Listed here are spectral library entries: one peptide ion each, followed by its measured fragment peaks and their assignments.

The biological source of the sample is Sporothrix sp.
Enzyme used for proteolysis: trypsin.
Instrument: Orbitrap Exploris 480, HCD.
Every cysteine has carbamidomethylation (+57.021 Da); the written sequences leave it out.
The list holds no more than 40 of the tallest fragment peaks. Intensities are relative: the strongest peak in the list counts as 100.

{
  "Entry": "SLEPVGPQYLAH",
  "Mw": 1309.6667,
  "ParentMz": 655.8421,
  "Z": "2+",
  "productMz": [120.08, 129.10, 136.08, 147.11, 156.08, 169.13, 173.13, 175.12, 185.16, 197.13, 199.11, 201.12, 213.16, 221.13, 226.12, 227.11, 242.15, 254.15, 326.24, 330.17, 340.20, 364.69, 393.20, 491.26, 503.26, 623.77, 630.32, 634.35, 642.33, 728.37, 755.41, 770.45, 785.39, 826.45, 871.50, 884.46, 981.52, 984.58, 1011.58, 1067.56],
  "intensity": [7, 22, 8, 6, 26, 39, 100, 8, 8, 16, 6, 54, 15, 10, 8, 12, 8, 7, 7, 6, 6, 9, 6, 19, 9, 6, 10, 7, 6, 15, 9, 22, 45, 11, 11, 11, 33, 9, 16, 7],
  "ann": ["", "", "imm. Y", "", "y1", "int PV-CO", "a2", "", "", "int PV", "", "b2", "", "", "int PQ", "y2", "", "int PVG", "", "b3", "y3", "y6++", "y7++", "y9++", "y4", "", "", "", "int PVGPQY", "y6", "", "", "y7", "", "", "y8", "y9", "", "", ""]
}
P(correct): 0.99

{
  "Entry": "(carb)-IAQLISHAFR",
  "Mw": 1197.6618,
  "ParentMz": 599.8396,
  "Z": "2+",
  "productMz": [120.08, 129.10, 136.08, 147.11, 157.10, 157.13, 175.12, 183.15, 184.07, 185.13, 197.13, 199.18, 200.10, 214.12, 214.16, 215.14, 228.13, 229.16, 242.15, 245.16, 309.16, 313.19, 322.19, 339.17, 356.19, 393.22, 422.25, 469.28, 477.27, 477.77, 521.79, 530.28, 578.33, 617.32, 730.40, 843.48, 954.51, 971.54, 1025.56, 1042.58],
  "intensity": [30, 98, 12, 9, 67, 9, 27, 8, 24, 12, 7, 7, 36, 15, 7, 8, 37, 9, 9, 17, 7, 42, 8, 8, 31, 16, 7, 11, 18, 26, 14, 22, 7, 91, 100, 86, 10, 33, 10, 39],
  "ann": ["imm. F", "a1", "", "", "b1", "", "y1", "", "", "", "", "", "int AQ", "", "int QL-CO", "", "b2", "", "int QL", "", "y5++", "int AQL", "y2", "b3-NH3", "b3", "y3", "y7++", "b4", "y8-H2O++", "y8-NH3++", "y9++", "y4", "", "y5", "y6", "y7", "y8-NH3", "y8", "y9-NH3", "y9"]
}
P(correct): 0.85

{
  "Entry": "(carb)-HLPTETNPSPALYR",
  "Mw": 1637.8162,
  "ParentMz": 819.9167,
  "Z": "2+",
  "productMz": [149.52, 149.63, 153.08, 175.12, 181.07, 223.16, 249.13, 251.15, 266.16, 277.13, 294.16, 328.15, 338.18, 346.19, 457.22, 475.23, 543.24, 576.28, 604.28, 619.36, 673.34, 687.31, 706.39, 729.89, 730.38, 798.41, 801.35, 802.39, 802.90, 803.44, 811.41, 917.48, 1018.53, 1147.58, 1248.62, 1301.66, 1327.67, 1328.66, 1345.68, 1458.76],
  "intensity": [5, 3, 22, 4, 64, 19, 10, 25, 5, 5, 38, 1, 2, 3, 2, 2, 3, 2, 2, 5, 4, 3, 2, 3, 3, 5, 2, 1, 2, 24, 5, 10, 15, 6, 9, 2, 4, 4, 100, 9],
  "ann": ["", "", "a1", "y1", "b1", "", "", "", "a2", "", "b2", "int PTE", "y2", "", "", "", "int PTETN", "", "", "y5", "y12++", "", "y6", "y13++", "", "", "", "", "", "y7", "precursor-NH3++", "y8", "y9", "y10", "y11", "b12", "y12-H2O", "", "y12", "y13"]
}
P(correct): 0.85